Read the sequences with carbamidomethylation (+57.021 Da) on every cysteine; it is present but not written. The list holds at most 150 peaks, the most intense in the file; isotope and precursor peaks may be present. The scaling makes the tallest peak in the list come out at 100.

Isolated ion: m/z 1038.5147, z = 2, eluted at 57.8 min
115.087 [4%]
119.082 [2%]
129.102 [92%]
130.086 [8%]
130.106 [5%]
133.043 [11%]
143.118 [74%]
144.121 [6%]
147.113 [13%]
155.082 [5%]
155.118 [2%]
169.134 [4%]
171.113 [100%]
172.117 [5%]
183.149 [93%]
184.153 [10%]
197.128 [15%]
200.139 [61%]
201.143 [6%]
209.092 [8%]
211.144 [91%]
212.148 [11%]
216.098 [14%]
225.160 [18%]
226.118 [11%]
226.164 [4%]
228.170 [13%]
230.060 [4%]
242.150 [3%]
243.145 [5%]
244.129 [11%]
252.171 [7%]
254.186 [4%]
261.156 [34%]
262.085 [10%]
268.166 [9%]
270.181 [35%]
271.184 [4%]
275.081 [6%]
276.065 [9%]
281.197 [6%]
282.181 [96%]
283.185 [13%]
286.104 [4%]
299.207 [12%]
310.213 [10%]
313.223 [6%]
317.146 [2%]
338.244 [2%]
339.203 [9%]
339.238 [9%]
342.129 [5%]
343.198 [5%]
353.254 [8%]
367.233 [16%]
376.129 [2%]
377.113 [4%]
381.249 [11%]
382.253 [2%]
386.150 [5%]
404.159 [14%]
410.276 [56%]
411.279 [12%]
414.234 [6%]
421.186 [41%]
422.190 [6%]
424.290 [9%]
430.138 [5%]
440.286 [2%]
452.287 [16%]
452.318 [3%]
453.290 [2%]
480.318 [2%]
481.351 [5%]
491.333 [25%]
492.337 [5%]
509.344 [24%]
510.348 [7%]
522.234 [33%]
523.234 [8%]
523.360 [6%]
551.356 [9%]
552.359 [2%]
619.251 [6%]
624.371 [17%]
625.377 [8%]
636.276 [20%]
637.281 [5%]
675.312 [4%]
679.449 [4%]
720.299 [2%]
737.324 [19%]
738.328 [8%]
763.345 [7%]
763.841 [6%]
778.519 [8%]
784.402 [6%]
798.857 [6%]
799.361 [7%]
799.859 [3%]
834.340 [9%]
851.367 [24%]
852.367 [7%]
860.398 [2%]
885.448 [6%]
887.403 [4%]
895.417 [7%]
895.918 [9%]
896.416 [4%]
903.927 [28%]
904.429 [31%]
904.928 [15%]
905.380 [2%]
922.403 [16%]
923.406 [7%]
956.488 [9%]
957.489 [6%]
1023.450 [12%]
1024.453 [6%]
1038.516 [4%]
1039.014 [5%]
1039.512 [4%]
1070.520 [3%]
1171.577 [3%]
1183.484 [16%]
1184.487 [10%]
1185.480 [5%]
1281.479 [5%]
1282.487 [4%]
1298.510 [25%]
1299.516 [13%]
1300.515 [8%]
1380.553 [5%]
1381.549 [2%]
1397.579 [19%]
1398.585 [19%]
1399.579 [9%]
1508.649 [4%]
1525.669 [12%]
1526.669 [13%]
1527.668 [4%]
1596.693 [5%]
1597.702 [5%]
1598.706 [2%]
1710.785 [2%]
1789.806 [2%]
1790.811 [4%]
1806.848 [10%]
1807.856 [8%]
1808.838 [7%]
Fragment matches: 129.102 -> y1-H2O; 130.086 -> y1-NH3; 130.106 -> y1-H2O 13C; 133.043 -> Imm-C(cam); 143.118 -> a2; 144.121 -> a2 13C; 147.113 -> y1; 169.134 -> int(VP-CO); 171.113 -> b2; 172.117 -> b2 13C; 183.149 -> int(PL-CO); 184.153 -> int(PL-CO) 13C; 197.128 -> int(VP); 200.139 -> int(AK); 201.143 -> int(AK) 13C; 211.144 -> int(PL); 212.148 -> int(PL) 13C; 216.098 -> int(NT); 228.170 -> int(KV); 243.145 -> y2-H2O; 244.129 -> y2-NH3; 252.171 -> b3-H2O; 261.156 -> y2; 262.085 -> int(CT); 270.181 -> b3; 271.184 -> b3 13C; 275.081 -> int(CN); 276.065 -> int(DC); 282.181 -> int(PLA); 283.185 -> int(PLA) 13C; 299.207 -> int(AKV); 310.213 -> int(IVP); 313.223 -> int(LAK); 317.146 -> int(TNT); 339.238 -> a4; 343.198 -> int(KVD); 367.233 -> b4; 376.129 -> int(NTC); 377.113 -> int(DCT); 381.249 -> int(VPLA); 382.253 -> int(VPLA) 13C; 404.159 -> y3-NH3; 410.276 -> int(PLAK); 411.279 -> int(PLAK) 13C; 414.234 -> int(AKVD); 421.186 -> y3; 422.190 -> y3 13C; 480.318 -> b5; 509.344 -> int(PLAKV); 510.348 -> int(PLAKV) 13C; 522.234 -> y4; 523.234 -> y4 13C; 523.360 -> a6; 551.356 -> b6; 552.359 -> b6 13C; 619.251 -> y5-NH3; 624.371 -> int(PLAKVD); 625.377 -> int(PLAKVD) 13C; 636.276 -> y5; 637.281 -> y5 13C; 679.449 -> b7; 720.299 -> y6-NH3; 737.324 -> y6; 738.328 -> y6 13C; 763.345 -> y13^2; 763.841 -> y13^2 13C; 778.519 -> b8; 798.857 -> y14^2; 799.361 -> y14^2 13C; 799.859 -> y14^2 13C2; 834.340 -> y7-NH3; 851.367 -> y7; 852.367 -> y7 13C; 895.417 -> y16-NH3^2; 895.918 -> y16-NH3^2 13C; 896.416 -> y16-NH3^2 13C2; 903.927 -> y16^2; 904.429 -> y16^2 13C; 904.928 -> y16^2 13C2; 905.380 -> y8-NH3; 922.403 -> y8; 923.406 -> y8 13C; 1023.450 -> y9; 1024.453 -> y9 13C; 1038.516 -> precursor^2; 1039.014 -> precursor^2 13C; 1039.512 -> precursor^2 13C2; 1183.484 -> y10; 1184.487 -> y10 13C; 1185.480 -> y10 13C2; 1281.479 -> y11-NH3; 1282.487 -> y11-NH3 13C; 1298.510 -> y11; 1299.516 -> y11 13C; 1300.515 -> y11 13C2; 1380.553 -> y12-NH3; 1381.549 -> y12-NH3 13C; 1397.579 -> y12; 1398.585 -> y12 13C; 1399.579 -> y12 13C2; 1508.649 -> y13-NH3; 1525.669 -> y13; 1526.669 -> y13 13C; 1527.668 -> y13 13C2; 1789.806 -> y16-NH3; 1790.811 -> y16-NH3 13C; 1806.848 -> y16; 1807.856 -> y16 13C
Candidates:
- GIVPLAKVDCTANTNTCNK | confident, 99%
PTMs: only the fixed ones
Calculated monoisotopic mass: 2075.0140 Da
Mass error: +0.4 ppm
Explained intensity: 87%
Source protein: Protein disulfide-isomerase A3 (Pdia3, P27773)
Neutral mass: 2075.015 Da

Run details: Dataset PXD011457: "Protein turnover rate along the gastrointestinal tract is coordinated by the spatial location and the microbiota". Source organism: Mus musculus. Proteins were digested with trypsin. The data were collected using HCD fragmentation.